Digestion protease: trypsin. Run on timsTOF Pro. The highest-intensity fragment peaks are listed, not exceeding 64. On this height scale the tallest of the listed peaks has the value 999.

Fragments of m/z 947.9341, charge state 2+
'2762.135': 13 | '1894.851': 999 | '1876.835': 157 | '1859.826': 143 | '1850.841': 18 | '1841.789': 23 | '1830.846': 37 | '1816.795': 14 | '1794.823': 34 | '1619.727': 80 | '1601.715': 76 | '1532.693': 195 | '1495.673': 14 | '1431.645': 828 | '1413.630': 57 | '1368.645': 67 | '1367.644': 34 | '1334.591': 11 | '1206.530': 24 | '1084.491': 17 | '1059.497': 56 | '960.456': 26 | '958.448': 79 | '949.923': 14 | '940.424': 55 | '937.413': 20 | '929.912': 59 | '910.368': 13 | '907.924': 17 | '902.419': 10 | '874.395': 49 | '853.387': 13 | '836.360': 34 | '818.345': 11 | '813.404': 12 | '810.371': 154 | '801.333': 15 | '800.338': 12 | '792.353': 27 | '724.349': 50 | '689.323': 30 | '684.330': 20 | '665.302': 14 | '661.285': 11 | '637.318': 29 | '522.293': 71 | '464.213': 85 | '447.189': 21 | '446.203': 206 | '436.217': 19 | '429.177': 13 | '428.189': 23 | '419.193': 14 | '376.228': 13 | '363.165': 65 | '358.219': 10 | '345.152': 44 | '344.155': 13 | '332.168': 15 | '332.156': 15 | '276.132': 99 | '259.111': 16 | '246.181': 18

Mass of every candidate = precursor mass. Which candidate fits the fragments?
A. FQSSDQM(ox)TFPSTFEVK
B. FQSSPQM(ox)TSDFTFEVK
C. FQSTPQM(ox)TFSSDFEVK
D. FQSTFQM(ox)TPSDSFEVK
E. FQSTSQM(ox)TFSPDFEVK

Which one? C, FQSTPQM(ox)TFSSDFEVK. Looking at matched b and y ions, we get 8 for A, 8 for B, 19 for C, 12 for D and 11 for E.

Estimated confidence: confident, 99%
Peak annotations: 1894.851 [parent]; 1431.645 [y12]; 446.203 [b4-H2O]; 1532.693 [y13]; 810.371 [y14++]; 276.132 [b2]; 464.213 [b4]; 1619.727 [y14]; 958.448 [y8]; 1601.715 [y14-H2O]; 522.293 [y4]; 363.165 [b3]; 1413.630 [y12-H2O]; 1059.497 [y9]; 724.349 [y6]; 874.395 [y15++]; 345.152 [b3-H2O]; 1367.644 [y12-CH4SO]; 836.360 [b7]; 689.323 [b6]; 637.318 [y5]; 1206.530 [y10]; 447.189 [b4-NH3]; 937.413 [b8]; 436.217 [a4]; 246.181 [y2]; 259.111 [b2-NH3]; 818.345 [b7-H2O]; 1334.591 [y11]